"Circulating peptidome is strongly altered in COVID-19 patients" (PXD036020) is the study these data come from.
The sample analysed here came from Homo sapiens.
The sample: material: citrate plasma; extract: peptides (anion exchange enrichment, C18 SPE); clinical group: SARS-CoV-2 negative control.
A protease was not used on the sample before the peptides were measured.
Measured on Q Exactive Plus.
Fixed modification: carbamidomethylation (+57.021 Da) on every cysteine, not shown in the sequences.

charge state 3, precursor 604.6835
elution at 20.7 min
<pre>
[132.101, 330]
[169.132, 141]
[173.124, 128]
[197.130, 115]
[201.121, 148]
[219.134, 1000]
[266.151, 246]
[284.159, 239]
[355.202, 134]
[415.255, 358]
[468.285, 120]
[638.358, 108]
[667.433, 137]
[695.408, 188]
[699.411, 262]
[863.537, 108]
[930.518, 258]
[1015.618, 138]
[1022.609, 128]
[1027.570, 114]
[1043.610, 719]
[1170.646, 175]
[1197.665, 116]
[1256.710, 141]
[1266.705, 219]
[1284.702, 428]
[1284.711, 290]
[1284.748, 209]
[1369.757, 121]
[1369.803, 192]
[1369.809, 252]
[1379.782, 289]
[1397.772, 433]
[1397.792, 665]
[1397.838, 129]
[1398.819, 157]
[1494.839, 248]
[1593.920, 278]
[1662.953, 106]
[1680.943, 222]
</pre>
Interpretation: LSFNQIARLPSGLPVSL
Probability: 99%
Modifications: none | Chemical formula: C83H138N22O23 | Mass error: -1.0 ppm | Bond coverage: 8 of 16 | Species: Homo sapiens | Measured neutral mass: 1811.029 Da
Matched peaks:
y1	132.101
int PV-CO	169.132
int PV	197.130
b2	201.121
y2	219.134
int PVS-H2O	266.151
int PVS	284.159
y4	415.255
b13++	699.411
b8	930.518
b9	1043.610
a12	1256.710
b12-H2O	1266.705
b12	1284.702
a13	1369.803
b13-H2O	1379.782
b13	1397.792
b14	1494.839
b15	1593.920
b16-H2O	1662.953
b16	1680.943